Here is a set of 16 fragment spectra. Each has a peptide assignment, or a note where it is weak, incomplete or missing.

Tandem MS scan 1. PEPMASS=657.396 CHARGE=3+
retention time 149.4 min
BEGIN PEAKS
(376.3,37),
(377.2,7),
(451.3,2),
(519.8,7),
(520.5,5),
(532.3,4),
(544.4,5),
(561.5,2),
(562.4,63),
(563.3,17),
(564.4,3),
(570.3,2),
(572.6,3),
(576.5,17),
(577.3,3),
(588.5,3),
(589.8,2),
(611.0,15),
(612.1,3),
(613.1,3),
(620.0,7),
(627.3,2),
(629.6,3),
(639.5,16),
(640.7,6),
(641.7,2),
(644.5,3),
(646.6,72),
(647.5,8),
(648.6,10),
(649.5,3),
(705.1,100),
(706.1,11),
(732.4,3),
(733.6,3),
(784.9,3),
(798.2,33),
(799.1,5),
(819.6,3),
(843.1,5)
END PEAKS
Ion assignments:
m/z 376.3: y1
m/z 377.2: y1+i
m/z 562.4: y2
m/z 563.3: y2+i
m/z 576.5: b8(2+)
m/z 611.0: b9-18(2+)
m/z 646.6: b10-18(2+)
m/z 705.1: b11(2+)
m/z 732.4: y4
m/z 798.2: b12(2+)
m/z 819.6: y5
ID: (tmt)-IQPLEDIISAVWK(tmt), 90%
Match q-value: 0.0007
Protein match: Transcriptional regulator ATRX (ATRX, P46100)
Order not shown by the fragments: I1-I8, A10-V11

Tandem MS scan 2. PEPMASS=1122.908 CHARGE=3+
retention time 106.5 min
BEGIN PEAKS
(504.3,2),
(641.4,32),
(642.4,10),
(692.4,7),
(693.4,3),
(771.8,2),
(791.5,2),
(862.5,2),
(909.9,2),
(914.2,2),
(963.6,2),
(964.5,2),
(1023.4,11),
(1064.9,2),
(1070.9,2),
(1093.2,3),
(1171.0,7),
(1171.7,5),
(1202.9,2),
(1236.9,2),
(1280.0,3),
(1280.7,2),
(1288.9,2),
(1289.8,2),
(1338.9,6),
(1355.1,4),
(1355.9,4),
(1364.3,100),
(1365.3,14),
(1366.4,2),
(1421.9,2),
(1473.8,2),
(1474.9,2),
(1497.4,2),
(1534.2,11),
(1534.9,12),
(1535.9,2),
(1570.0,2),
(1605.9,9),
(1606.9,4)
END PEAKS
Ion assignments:
m/z 504.3: y3
m/z 641.4: b4
m/z 642.4: b4+i
m/z 692.4: y5
m/z 693.4: y5+i
m/z 862.5: y7
m/z 963.6: y8
m/z 1064.9: b18(2+)
m/z 1171.0: y20(2+)
m/z 1473.8: y12
m/z 1474.9: y12+i
m/z 1534.2: y27(2+)
ID: (tmt)-APQDPASMPC(cam)TRPPSAPHYLTAVGMGAK(tmt), 90%
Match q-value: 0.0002
Protein match: Ephrin type-A receptor 2 (EPHA2, P29317)
Order not shown by the fragments: P2-D4, P5-M8, P9-A16, P17-H18, Y19-L20, A22-V23, G24-M25, G26-K28

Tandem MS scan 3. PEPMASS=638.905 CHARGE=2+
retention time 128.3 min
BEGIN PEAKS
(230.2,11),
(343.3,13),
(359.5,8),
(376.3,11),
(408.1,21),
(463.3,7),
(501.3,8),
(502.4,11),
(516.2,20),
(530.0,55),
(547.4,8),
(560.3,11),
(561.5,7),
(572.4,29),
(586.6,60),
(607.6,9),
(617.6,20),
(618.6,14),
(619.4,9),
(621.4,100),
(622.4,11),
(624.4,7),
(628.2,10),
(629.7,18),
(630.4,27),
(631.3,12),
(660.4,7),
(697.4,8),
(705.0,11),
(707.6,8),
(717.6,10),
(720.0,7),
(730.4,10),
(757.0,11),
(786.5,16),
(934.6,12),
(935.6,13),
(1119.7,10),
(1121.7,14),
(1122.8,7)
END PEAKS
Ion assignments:
m/z 343.3: b1
m/z 376.3: y1
m/z 463.3: y2
m/z 547.4: b3
m/z 560.3: y3
m/z 617.6: y4
m/z 660.4: b4
m/z 717.6: b5
m/z 730.4: y5
m/z 786.5: a6
m/z 934.6: y7
ID: (tmt)-IFGLGPSK(tmt), 99%
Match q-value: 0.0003
Protein match: Mediator of RNA polymerase II transcription subunit 12 (MED12, Q93074)
Order not shown by the fragments: F2-G3

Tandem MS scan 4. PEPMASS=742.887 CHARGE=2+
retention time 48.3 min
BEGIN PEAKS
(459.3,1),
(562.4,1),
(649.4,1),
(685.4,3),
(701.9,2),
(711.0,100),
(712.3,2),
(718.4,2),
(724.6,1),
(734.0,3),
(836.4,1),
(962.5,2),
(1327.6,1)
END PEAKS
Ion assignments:
m/z 562.4: b4
m/z 649.4: b5
m/z 718.4: b6-18
m/z 734.0: precursor-18(2+)
m/z 962.5: b8
ID: (tmt)-SSSASSPEM(ox)K(tmt), 90%
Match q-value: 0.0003
Protein match: Serine/arginine repetitive matrix protein 2 (SRRM2, Q9UQ35)
Order not shown by the fragments: S1-A4, S6-E8, M9-K10

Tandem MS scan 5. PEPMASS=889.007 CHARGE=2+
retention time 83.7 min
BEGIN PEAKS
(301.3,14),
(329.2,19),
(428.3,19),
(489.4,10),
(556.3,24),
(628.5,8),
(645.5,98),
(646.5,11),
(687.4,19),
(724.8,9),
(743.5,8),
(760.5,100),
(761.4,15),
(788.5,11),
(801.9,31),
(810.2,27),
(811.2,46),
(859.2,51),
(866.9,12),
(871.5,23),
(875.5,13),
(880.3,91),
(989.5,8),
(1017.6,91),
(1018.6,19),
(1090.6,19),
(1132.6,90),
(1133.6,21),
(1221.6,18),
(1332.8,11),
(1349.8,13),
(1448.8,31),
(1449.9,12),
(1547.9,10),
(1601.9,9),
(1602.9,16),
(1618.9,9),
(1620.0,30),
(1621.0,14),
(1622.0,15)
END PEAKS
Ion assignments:
m/z 301.3: a1
m/z 329.2: b1
m/z 428.3: b2
m/z 556.3: b3
m/z 628.5: y3-17
m/z 645.5: y3
m/z 646.5: y3+i
m/z 687.4: b4
m/z 724.8: y10(2+)
m/z 743.5: y4-17
m/z 760.5: y4
m/z 761.4: y4+i
m/z 788.5: b5
m/z 801.9: b10(2+)
m/z 875.5: y5
m/z 880.3: precursor-18(2+)
m/z 989.5: y6
m/z 1017.6: b7
m/z 1018.6: b7+i
m/z 1090.6: y7
m/z 1132.6: b8
m/z 1133.6: b8+i
m/z 1221.6: y8
m/z 1332.8: y9-17
m/z 1349.8: y9
m/z 1448.8: y10
m/z 1449.9: y10+i
m/z 1602.9: b10
ID: (tmt)-VVQMTNDDIK(tmt)R, 99%
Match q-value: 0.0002
Protein match: Ephrin type-A receptor 2 (EPHA2, P29317)
Order not shown by the fragments: I9-K10

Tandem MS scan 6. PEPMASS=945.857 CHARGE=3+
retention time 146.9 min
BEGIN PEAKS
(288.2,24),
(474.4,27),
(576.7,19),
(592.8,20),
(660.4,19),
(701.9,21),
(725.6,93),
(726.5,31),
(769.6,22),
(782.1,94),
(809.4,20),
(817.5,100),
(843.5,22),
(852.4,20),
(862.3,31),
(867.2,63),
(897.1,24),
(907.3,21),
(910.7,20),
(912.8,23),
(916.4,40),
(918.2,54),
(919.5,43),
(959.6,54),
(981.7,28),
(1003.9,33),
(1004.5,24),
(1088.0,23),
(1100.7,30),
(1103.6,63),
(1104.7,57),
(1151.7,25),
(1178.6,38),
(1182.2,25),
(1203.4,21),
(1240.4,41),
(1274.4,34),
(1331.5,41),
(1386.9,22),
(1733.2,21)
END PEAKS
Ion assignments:
m/z 288.2: y2
m/z 474.4: y3
m/z 576.7: b9(2+)
m/z 660.4: y5
m/z 725.6: b12(2+)
m/z 782.1: b13(2+)
m/z 817.5: b14(2+)
m/z 867.2: b15(2+)
m/z 910.7: a7
m/z 918.2: y7
m/z 959.6: b17(2+)
m/z 1103.6: y9
m/z 1151.7: b9
m/z 1274.4: b22(2+)
m/z 1331.5: b23(2+)
m/z 1386.9: y12
m/z 1733.2: b15
ID: (tmt)-ITPVQAVNVGQLLAVNAEEDAWLR, 90%
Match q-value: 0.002
Protein match: Tudor domain-containing protein 7 (TDRD7, Q8NHU6)
Order not shown by the fragments: I1-V9, G10-L12, N16-A17, D20-A21

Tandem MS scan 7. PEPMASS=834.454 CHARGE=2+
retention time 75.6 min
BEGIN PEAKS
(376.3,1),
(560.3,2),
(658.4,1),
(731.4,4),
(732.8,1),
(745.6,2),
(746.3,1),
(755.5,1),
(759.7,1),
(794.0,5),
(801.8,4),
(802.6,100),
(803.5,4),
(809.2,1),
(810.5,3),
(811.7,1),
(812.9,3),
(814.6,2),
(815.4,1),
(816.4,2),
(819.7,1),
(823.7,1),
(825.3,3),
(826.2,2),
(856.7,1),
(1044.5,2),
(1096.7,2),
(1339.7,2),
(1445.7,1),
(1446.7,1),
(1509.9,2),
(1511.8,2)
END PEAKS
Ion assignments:
m/z 376.3: y1
m/z 658.4: b4
m/z 810.5: y5
m/z 811.7: y5+i
m/z 825.3: precursor-18(2+)
m/z 1044.5: b8
ID: (tmt)-VSQNSLGEM(ox)TK(tmt), 90%
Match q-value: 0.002
Protein match: Kinase D-interacting substrate of 220 kDa (KIDINS220, Q9ULH0)
Order not shown by the fragments: V1-N4, S5-L6, G7-E8, M9-T10

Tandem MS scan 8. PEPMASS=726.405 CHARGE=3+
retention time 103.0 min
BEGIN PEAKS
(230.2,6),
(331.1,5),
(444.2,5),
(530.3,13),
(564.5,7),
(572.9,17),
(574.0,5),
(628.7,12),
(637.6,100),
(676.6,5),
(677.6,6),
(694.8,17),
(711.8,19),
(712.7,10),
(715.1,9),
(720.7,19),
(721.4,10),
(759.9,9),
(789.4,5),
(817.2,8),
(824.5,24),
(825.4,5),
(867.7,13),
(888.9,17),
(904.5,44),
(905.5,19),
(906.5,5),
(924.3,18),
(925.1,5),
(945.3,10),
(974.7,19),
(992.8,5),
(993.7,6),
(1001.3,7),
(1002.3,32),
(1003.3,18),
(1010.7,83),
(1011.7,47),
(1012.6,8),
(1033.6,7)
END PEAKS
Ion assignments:
m/z 331.1: b1
m/z 444.2: b2
m/z 530.3: y4
m/z 637.6: y8(2+)
m/z 676.6: b4
m/z 694.8: y9(2+)
m/z 720.7: precursor-18(3+)
m/z 759.9: b9(2+)
m/z 789.4: b5
m/z 817.2: y11(2+)
m/z 824.5: b10(2+)
m/z 867.7: y12(2+)
m/z 888.9: b11(2+)
m/z 904.5: b6
m/z 905.5: b6+i
m/z 924.3: y13(2+)
m/z 945.3: b12(2+)
m/z 1002.3: b13(2+)
m/z 1033.6: b7
ID: (tmt)-TITMLDEQK(tmt)EQLNR, 99%
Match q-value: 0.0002
Protein match: Synaptosomal-associated protein 23 (SNAP23, O00161)
Order not shown by the fragments: Q8-K9

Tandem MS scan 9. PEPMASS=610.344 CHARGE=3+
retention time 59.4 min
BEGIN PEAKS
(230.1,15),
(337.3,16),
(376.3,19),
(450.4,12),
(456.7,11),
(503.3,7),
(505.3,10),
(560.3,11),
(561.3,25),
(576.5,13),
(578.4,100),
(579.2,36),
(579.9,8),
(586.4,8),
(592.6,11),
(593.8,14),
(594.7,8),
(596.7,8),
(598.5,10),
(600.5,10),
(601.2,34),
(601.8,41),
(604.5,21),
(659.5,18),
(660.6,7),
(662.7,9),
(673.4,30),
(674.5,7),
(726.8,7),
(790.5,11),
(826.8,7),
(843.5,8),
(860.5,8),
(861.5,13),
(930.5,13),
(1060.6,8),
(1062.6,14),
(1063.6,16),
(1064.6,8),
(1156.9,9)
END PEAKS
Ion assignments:
m/z 337.3: y4(2+)
m/z 376.3: y1
m/z 450.4: y6(2+)
m/z 505.3: y2
m/z 576.5: y3
m/z 604.5: precursor-18(3+)
m/z 662.7: b11(2+)
m/z 673.4: y4
m/z 674.5: y4+i
m/z 843.5: b6
m/z 930.5: b7
ID: (tmt)-RSPSVSSPEPAEK(tmt), 99%
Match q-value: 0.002
Protein match: Serine/arginine repetitive matrix protein 2 (SRRM2, Q9UQ35)
Order not shown by the fragments: R1-S6, P8-E9

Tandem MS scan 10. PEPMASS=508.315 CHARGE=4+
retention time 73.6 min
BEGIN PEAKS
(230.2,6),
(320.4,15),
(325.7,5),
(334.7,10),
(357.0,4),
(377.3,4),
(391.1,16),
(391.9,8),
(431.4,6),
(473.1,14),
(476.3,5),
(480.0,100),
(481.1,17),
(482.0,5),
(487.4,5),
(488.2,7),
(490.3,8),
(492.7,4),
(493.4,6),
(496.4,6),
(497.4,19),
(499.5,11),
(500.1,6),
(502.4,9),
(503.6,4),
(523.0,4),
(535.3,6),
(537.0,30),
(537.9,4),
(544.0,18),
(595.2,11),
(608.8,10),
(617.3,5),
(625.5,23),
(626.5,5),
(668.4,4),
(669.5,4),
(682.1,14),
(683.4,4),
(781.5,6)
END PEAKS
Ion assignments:
m/z 334.7: b4(2+)
m/z 391.1: b5(2+)
m/z 473.1: b6(2+)
m/z 480.0: y4(2+)
m/z 537.0: b7(2+)
m/z 544.0: y5(2+)
m/z 625.5: y6(2+)
m/z 668.4: b4
m/z 682.1: y7(2+)
m/z 781.5: b5
ID: (tmt)-THSLLYQPQK(tmt)K(tmt), 99%
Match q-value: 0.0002
Protein match: Adhesion G protein-coupled receptor L2 (ADGRL2, O95490)
Order not shown by the fragments: T1-L4, P8-K11

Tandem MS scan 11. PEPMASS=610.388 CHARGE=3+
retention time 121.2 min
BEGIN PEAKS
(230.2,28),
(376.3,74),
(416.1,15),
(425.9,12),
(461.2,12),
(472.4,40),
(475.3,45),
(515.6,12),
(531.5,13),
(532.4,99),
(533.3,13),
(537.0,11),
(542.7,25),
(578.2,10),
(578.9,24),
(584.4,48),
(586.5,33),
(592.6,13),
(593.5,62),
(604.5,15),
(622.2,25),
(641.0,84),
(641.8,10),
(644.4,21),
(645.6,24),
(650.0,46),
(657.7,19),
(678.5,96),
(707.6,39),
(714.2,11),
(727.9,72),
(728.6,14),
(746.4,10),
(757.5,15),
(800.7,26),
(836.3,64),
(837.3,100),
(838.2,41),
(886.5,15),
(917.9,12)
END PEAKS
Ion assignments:
m/z 376.3: y1
m/z 472.4: y4(2+) or y8(3+)
m/z 537.0: y5(2+)
m/z 586.5: y3
m/z 593.5: y6(2+)
m/z 604.5: precursor-18(3+)
m/z 644.4: b3
m/z 707.6: y8(2+)
m/z 727.9: b8(2+)
m/z 757.5: b4
m/z 886.5: b5
ID: (tmt)-WVELEK(tmt)PLK(tmt), 99%
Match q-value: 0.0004
Protein match: Tyrosine-protein phosphatase non-receptor type 14 (PTPN14, Q15678)
Order not shown by the fragments: V2-E3, P7-L8

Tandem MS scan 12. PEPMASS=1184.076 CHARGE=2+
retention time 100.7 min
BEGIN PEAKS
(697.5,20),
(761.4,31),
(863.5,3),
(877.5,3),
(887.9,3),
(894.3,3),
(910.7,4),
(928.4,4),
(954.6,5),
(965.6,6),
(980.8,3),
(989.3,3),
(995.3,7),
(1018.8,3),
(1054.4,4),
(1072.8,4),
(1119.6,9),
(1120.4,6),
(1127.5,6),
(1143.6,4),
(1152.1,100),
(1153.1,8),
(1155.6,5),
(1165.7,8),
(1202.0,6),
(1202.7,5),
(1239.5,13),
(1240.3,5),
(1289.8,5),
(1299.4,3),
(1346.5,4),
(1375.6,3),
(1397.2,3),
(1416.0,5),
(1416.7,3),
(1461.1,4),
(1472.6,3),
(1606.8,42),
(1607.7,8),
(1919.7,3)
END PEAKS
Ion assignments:
m/z 761.4: b5
m/z 877.5: y7-17
m/z 894.3: y7
m/z 995.3: y8
m/z 1606.8: y14
m/z 1607.7: y14+i
ID: (tmt)-LVGM(ox)DPEQASVTNQNEYAR, 60%

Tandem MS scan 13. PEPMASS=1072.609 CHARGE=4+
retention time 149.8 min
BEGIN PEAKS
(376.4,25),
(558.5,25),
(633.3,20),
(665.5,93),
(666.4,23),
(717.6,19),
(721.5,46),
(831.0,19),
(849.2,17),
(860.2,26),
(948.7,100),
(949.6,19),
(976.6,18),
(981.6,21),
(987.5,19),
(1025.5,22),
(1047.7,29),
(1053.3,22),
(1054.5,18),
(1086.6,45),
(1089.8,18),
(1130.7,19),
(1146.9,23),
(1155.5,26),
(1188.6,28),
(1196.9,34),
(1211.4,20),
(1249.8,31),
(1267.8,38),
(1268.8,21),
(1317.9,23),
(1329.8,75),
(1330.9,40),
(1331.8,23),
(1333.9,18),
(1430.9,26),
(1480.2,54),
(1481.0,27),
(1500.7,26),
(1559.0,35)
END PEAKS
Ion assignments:
m/z 376.4: y1
m/z 665.5: b12(2+)
m/z 717.6: y4
m/z 948.7: b17(2+)
m/z 987.5: b9
m/z 1025.5: y16(2+) or y7-17
m/z 1196.9: y19(2+)
m/z 1249.8: y9-18
m/z 1267.8: y9
m/z 1268.8: y9+i
m/z 1329.8: b12
m/z 1330.9: b12+i
m/z 1480.2: y24(2+)
ID: (tmt)-VTGISGATAENVPVEQIVENNDIIILTPQILVNNLK(tmt), 90%
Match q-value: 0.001
Protein match: Antiviral innate immune response receptor RIG-I (RIGI, O95786)
Order not shown by the fragments: V1-A9, E10-V12, P13-I17, V18-T27, P28-V32, N33-L35

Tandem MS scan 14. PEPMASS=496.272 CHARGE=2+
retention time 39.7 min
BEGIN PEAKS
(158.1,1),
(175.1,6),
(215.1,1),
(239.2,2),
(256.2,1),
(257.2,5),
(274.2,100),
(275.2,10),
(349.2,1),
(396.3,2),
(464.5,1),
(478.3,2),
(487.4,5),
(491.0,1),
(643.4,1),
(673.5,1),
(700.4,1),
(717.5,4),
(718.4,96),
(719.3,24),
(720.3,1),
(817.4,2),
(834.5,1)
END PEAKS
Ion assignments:
m/z 175.1: y1
m/z 257.2: y2-17
m/z 274.2: y2
m/z 487.4: precursor-18(2+)
m/z 718.4: b5
m/z 719.3: b5+i
m/z 817.4: b6
ID: (tmt)-ATNSDVR, 90%
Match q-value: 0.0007
Protein match: Myosin light chain kinase, smooth muscle (MYLK, Q15746)
Order not shown by the fragments: A1-D5

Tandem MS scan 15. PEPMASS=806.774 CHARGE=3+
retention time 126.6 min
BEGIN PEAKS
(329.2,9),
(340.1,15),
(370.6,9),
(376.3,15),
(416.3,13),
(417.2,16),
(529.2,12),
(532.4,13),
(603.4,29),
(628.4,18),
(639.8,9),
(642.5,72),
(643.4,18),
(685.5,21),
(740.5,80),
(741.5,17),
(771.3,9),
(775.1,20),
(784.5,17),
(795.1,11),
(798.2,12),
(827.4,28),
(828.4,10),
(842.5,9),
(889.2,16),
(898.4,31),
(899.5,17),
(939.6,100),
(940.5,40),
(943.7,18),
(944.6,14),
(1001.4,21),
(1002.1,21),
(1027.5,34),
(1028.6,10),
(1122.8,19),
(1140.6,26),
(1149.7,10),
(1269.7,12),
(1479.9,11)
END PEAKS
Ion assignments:
m/z 329.2: b1
m/z 417.2: y3
m/z 529.2: b3
m/z 532.4: y4
m/z 603.4: y5
m/z 639.8: b10(2+)
m/z 642.5: b4
m/z 643.4: b4+i
m/z 740.5: y13(2+) or y6
m/z 827.4: y7
m/z 828.4: y7+i
m/z 889.2: y16(2+)
m/z 898.4: y8
m/z 899.5: y8+i
m/z 939.6: b7
m/z 940.5: b7+i
m/z 1001.4: b17(2+)
m/z 1027.5: y9
m/z 1028.6: y9+i
m/z 1122.8: b19(2+)
m/z 1140.6: y10
m/z 1149.7: b9
m/z 1269.7: y11
m/z 1479.9: y13
ID: (tmt)-VTVLPAEPIEIEASHADIER, 99%
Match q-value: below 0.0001
Protein match: Ras association domain-containing protein 8 (RASSF8, Q8NHQ8)
Order not shown by the fragments: T2-V3, P5-E7, P8-I9, S14-H15, I18-E19

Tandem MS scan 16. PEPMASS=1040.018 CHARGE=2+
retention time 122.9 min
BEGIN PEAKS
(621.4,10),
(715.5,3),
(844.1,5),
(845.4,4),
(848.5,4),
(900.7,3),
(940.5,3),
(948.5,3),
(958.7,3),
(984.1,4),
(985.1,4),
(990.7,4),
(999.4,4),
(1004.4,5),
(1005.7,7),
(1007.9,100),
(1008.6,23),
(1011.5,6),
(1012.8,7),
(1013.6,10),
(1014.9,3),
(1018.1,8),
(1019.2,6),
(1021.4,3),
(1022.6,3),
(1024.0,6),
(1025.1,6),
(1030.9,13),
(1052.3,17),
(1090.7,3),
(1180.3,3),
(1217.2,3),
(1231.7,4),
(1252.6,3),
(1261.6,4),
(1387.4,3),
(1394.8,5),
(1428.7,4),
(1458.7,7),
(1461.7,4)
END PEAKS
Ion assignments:
m/z 621.4: b3
m/z 848.5: b6
m/z 1011.5: b7
m/z 1030.9: precursor-18(2+)
m/z 1231.7: y8
m/z 1458.7: y11
ID: (tmt)-FEDAGVYSC(cam)IAM(ox)NK(tmt), 90%
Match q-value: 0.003
Protein match: Amphoterin-induced protein 2 (AMIGO2, Q86SJ2)
Order not shown by the fragments: F1-D3, A4-V6, S8-K14

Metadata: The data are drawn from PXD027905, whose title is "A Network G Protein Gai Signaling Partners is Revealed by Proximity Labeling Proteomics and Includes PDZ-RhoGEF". The material is from Homo sapiens. Protease used: trypsin. These are CID spectra acquired on Orbitrap Fusion. Expect fragment mass errors of up to 0.5 m/z.